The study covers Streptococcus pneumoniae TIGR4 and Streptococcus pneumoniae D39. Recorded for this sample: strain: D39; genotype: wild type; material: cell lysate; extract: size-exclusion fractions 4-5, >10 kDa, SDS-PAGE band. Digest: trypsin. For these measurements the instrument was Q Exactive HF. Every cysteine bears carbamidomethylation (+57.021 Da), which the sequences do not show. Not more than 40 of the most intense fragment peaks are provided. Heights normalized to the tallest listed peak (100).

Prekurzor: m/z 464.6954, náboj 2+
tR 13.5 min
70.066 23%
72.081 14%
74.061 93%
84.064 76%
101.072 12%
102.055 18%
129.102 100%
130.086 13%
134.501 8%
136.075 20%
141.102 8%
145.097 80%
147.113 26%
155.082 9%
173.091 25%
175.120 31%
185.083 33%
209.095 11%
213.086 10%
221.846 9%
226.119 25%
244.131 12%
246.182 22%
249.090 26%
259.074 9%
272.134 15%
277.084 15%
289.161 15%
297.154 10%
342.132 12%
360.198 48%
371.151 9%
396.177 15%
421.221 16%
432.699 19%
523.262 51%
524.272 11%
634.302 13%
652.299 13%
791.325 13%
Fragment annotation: y1 +R = 175.120, y2 +N = 289.161, y3 +A = 360.198, y4 +Y = 523.262, y5 +E = 652.299, b2 +M[+15.9949]E = 277.084, y2-NH3 = 272.134, b2-CH4SO = 213.086, b2-H2O = 259.074, b3-CH4SO = 342.132, a2 = 249.090, prec-CH4SO(2+) = 432.699, E immonium = 102.055, Y immonium = 136.075
Top candidate: M[+15.9949]EEYANR
Posterior probability: 0.99
Mods: oxidation on M1; Mass error: +0.7 ppm; Protein match: Phosphoenolpyruvate-protein phosphotransferase (ptsI, A0A0H2ZMY1); Species: Streptococcus pneumoniae; Precursor neutral mass: 927.376 Da